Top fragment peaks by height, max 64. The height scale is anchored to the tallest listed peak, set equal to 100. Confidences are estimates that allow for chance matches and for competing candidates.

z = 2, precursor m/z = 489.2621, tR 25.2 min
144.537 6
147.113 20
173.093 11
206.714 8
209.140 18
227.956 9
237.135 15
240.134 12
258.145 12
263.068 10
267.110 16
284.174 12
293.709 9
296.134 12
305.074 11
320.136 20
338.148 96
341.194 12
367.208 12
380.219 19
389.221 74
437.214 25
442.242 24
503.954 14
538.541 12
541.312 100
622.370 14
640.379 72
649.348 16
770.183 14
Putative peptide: AEHVVTGHK
Conf.: 99%
PTMs: none
Molecular formula: C42H68N14O13
Calculated monoisotopic mass: 976.5090 Da
Cleavages seen: 7 of 8
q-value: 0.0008
Precursor neutral mass: 976.510 Da
Specificity: one end was not made by the enzyme
Peak assignments:
144.537 6 ?
147.113 20 y1+
173.093 11 a2+
206.714 8 ?
209.140 18 int HV-CO
227.956 9 ?
237.135 15 int HV
240.134 12 int VTG-H2O
258.145 12 int VTG
263.068 10 ?
267.110 16 int EH
284.174 12 y2+
293.709 9 ?
296.134 12 int TGH
305.074 11 ?
320.136 20 b3-H2O+
338.148 96 b3+
341.194 12 y3+
367.208 12 ?
380.219 19 y7-H2O++
389.221 74 y7++
437.214 25 b4+
442.242 24 y4+
503.954 14 ?
538.541 12 ?
541.312 100 y5+
622.370 14 y6-H2O+
640.379 72 y6+
649.348 16 ?
770.183 14 ?

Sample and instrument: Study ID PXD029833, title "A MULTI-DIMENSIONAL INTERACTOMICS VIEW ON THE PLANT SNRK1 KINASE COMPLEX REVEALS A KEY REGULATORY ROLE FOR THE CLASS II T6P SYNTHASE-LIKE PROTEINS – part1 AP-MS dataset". Derived from Arabidopsis thaliana. Digestion of the proteins employed trypsin.